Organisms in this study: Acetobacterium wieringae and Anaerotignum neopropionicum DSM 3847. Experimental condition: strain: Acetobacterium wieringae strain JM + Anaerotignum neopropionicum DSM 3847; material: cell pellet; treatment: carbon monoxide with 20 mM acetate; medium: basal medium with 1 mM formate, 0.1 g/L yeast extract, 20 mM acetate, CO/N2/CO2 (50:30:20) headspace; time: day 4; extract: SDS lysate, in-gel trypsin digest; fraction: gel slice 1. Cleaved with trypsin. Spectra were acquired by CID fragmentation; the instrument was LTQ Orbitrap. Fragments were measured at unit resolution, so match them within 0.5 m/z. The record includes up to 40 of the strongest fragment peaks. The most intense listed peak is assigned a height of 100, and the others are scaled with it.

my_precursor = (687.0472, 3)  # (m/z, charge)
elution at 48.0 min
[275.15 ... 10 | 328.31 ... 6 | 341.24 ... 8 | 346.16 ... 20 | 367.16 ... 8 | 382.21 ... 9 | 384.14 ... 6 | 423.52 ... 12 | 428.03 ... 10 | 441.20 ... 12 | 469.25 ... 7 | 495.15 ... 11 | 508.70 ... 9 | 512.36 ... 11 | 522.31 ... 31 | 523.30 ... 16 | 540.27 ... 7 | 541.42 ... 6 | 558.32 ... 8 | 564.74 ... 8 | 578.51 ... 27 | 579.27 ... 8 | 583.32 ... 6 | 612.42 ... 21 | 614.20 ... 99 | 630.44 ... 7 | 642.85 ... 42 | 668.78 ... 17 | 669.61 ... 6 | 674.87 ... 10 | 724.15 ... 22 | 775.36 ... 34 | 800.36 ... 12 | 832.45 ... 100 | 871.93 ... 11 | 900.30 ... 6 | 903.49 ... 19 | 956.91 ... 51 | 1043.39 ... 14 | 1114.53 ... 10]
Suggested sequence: GLQEC[Carbamidomethyl]VLSGVLAGYPVVGLK (prob. 90%)
Formula: C93H155N23O27S
Mass error: +0.7 ppm
Matched intensity: 67%
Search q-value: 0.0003
Residues the ladder does not order: G1-E4, C5-L7, S8-G9, P15-G18
Matched peaks:
[275.15 ... 10 unknown | 328.31 ... 6 unknown | 341.24 ... 8 unknown | 346.16 ... 20 unknown | 367.16 ... 8 unknown | 382.21 ... 9 unknown | 384.14 ... 6 unknown | 423.52 ... 12 unknown | 428.03 ... 10 b4 | 441.20 ... 12 unknown | 469.25 ... 7 unknown | 495.15 ... 11 unknown | 508.70 ... 9 y10++ | 512.36 ... 11 unknown | 522.31 ... 31 b10++ | 523.30 ... 16 unknown | 540.27 ... 7 unknown | 541.42 ... 6 unknown | 558.32 ... 8 y11++ | 564.74 ... 8 unknown | 578.51 ... 27 unknown | 579.27 ... 8 unknown | 583.32 ... 6 unknown | 612.42 ... 21 y6 | 614.20 ... 99 b12++ | 630.44 ... 7 y13++ | 642.85 ... 42 b13++ | 668.78 ... 17 unknown | 669.61 ... 6 unknown | 674.87 ... 10 unknown | 724.15 ... 22 b14++ | 775.36 ... 34 y7 | 800.36 ... 12 b7 | 832.45 ... 100 y8 | 871.93 ... 11 b17++ or y17-H2O++ | 900.30 ... 6 b18++ | 903.49 ... 19 y9 | 956.91 ... 51 b19++ | 1043.39 ... 14 b10 | 1114.53 ... 10 unknown]